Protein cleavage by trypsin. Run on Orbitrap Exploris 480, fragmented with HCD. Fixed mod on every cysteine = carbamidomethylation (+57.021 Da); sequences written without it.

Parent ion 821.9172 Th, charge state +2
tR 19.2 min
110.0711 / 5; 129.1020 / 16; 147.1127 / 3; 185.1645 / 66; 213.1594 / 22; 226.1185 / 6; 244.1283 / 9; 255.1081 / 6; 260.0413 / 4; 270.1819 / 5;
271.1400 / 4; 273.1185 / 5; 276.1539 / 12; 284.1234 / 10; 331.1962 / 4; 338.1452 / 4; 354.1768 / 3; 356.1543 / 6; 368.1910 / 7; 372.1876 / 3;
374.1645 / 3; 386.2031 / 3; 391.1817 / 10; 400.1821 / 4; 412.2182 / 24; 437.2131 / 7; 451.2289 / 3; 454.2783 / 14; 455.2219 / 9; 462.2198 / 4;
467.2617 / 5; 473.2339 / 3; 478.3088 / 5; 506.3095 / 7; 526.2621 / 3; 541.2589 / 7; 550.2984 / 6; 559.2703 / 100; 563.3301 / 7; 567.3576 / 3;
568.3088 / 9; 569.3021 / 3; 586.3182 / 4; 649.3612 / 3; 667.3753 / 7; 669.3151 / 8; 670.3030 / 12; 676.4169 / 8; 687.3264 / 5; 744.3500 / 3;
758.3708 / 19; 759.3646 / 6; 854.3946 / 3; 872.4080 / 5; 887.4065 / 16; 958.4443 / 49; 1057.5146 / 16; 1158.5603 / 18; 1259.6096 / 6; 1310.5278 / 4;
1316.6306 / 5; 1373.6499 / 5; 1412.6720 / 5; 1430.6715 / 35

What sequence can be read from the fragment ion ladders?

The precursor at m/z 821.9172 with charge 2+ has a neutral mass of 1641.820 Da.

y ions in order from the C-terminus, measured from water plus a proton (19.018):
y2 276.1539: +257.1361 = a gap that could be A + W, or E + K, or R + T
y3 391.1817: +115.0278 = D
y4 462.2198: +71.0381 = A
y5 559.2703: +97.0505 = P
y6 687.3264: +128.0561 = Q
y7 758.3708: +71.0444 = A
y8 887.4065: +129.0357 = E
y9 958.4443: +71.0378 = A
y10 1057.5146: +99.0703 = V
y11 1158.5603: +101.0457 = T
y12 1259.6096: +101.0493 = T
y13 1316.6306: +57.0210 = G
y14 1373.6499: +57.0193 = G
y15 1430.6715: +57.0216 = G
The last y ion falls 212.16 short of MH+, which corresponds to a gap that could be L/I + V

From the N-terminus, the b series, with one proton (1.007) as its origin:
b2 213.1594: +212.1521 = a gap that could be L/I + V
b3 270.1819: +57.0225 = G
b? 586.3182: +316.1363 = a gap that could be C(+57.02) + R

What the steps support is <gap 212.1521>GGGTTVAEAQPAD<gap 257.1361>; they leave the rest open.

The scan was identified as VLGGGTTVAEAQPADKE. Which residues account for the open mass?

212.1521 Da is VL, whose residues add up to 212.152.
257.1361 Da is KE, whose residues add up to 257.138.
Peptide mass: 1641.821 Da (calculated).

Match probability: 0.99
Ions assigned:
276.15  y2
391.18  y3
462.22  y4
559.27  y5
687.33  y6
758.37  y7
887.41  y8
958.44  y9
1057.51  y10
1158.56  y11
1259.61  y12
1316.63  y13
1373.65  y14
1430.67  y15
213.16  b2
270.18  b3
586.32  b7
541.26  y5-H2O
669.32  y6-H2O
670.30  y6-NH3
1412.67  y15-H2O
467.26  b6-H2O
568.31  b7-H2O
667.38  b8-H2O
185.16  a2
226.12  QP internal
244.13  DK internal
273.12  GGGT internal
284.12  PAD internal
368.19  AQPA internal
400.18  AEAQ internal
412.22  PADK internal